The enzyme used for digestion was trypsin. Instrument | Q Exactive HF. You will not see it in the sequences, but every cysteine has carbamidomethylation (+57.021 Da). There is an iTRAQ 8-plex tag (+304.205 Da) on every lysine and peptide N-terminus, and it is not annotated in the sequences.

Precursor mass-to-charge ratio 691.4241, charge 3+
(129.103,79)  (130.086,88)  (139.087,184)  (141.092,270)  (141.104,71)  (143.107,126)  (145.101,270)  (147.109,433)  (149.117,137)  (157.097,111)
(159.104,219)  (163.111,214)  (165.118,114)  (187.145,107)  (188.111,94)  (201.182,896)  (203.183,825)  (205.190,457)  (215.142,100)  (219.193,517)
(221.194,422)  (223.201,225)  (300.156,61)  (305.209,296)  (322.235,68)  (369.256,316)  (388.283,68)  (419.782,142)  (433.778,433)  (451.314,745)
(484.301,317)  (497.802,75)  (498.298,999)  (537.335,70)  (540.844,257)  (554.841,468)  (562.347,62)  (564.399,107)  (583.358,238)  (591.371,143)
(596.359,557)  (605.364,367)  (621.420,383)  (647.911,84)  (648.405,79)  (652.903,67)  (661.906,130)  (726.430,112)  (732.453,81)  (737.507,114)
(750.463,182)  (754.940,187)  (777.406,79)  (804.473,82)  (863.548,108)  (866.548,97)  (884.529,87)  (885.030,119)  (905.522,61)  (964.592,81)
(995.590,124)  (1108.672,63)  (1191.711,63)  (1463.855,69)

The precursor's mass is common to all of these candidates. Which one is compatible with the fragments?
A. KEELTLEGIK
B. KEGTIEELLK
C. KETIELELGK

Answer: A

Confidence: 99%
Peak labels: b3++ (498.30), y1 (451.31), b5-H2O++ (596.36), b4++ (554.84), b2++ (433.78), y3 (621.42), b5++ (605.36), b1++ (369.26), intact tag (305.21), b8++ (754.94), y4 (750.46), b6++ (661.91), b3 (995.59), b1 (737.51), b7++ (726.43), y5 (863.55), y2 (564.40), b2 (866.55), y6 (964.59), y4-H2O (732.45), b6-H2O++ (652.90), b4 (1108.67), b5-H2O (1191.71), int LEG (300.16)